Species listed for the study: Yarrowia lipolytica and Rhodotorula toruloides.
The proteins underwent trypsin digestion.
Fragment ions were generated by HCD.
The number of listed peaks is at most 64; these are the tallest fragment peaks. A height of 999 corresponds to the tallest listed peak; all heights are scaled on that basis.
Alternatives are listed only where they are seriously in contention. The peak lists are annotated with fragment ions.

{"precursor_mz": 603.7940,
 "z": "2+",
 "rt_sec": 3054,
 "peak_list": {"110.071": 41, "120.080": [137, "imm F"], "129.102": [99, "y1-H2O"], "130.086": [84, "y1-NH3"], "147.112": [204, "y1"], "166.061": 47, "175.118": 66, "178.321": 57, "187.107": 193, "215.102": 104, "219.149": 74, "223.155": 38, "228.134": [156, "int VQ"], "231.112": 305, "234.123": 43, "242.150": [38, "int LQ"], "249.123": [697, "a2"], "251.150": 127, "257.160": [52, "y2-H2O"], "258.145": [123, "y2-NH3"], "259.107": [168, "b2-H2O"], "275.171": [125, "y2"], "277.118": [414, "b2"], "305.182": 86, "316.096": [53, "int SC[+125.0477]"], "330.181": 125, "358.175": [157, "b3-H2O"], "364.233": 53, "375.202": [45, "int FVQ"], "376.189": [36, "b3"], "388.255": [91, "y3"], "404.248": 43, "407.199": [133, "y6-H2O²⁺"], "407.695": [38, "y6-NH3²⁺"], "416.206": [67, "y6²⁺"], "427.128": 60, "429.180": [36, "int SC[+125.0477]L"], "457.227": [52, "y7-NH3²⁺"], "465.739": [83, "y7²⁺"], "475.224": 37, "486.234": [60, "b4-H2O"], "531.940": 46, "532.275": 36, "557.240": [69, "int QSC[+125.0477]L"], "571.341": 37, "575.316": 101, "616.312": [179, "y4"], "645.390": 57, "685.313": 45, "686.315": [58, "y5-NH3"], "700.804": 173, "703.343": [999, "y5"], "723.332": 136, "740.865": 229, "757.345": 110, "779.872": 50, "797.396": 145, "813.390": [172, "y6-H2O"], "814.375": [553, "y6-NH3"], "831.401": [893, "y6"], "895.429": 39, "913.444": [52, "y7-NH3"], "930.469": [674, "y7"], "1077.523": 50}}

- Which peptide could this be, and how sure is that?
  EFVQSC[+125.0477]LQK 99%

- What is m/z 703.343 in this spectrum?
  The signal at m/z 703.343 corresponds to y5, namely the last 5 residues (SCLQK), charge 1+.

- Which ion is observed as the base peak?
  At m/z 703.343 the ion is y5, which denotes the last 5 residues (SCLQK), charge 1+.

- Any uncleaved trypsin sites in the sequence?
  No missed sites.

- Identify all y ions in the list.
  y1, y2, y3, y4, y5, y6 and y7.